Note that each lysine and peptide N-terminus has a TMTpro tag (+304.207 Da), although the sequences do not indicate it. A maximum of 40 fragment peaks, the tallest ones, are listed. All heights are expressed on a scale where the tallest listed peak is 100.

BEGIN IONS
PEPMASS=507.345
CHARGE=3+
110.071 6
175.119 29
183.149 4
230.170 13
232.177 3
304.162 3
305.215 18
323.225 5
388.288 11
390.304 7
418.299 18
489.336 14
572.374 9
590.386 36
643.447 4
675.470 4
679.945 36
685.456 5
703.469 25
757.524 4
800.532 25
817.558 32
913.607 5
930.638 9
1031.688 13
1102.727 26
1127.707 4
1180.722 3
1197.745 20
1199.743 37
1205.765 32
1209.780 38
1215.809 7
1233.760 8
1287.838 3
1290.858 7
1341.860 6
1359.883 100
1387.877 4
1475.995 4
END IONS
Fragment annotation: 175.119 [y1] | 817.558 [y4] | 930.638 [y5] | 1031.688 [y6] | 1102.727 [y7] | 418.299 [b1] | 489.336 [b2] | 590.386 [b3] | 703.469 [b4] | 913.607 [b6] | 572.374 [b3-H2O] | 685.456 [b4-H2O] | 390.304 [a1] | 675.470 [a4] | 643.447 [int. PLK] | 305.215 [whole tag]
Proposed sequence: LATLPLKR
Confidence in the match: 0.99
Alternative assignments: n/a
Monoisotopic mass: 1519.0107 Da
Protein: Sodium-dependent glucose transporter 1A (Mfsd4b1, Q8VCV9)
Protein's organism: Mus musculus

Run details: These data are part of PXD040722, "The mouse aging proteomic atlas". Sample species: Mus musculus. The protease used was trypsin. Tandem mass spectra were obtained on Orbitrap Fusion Lumos.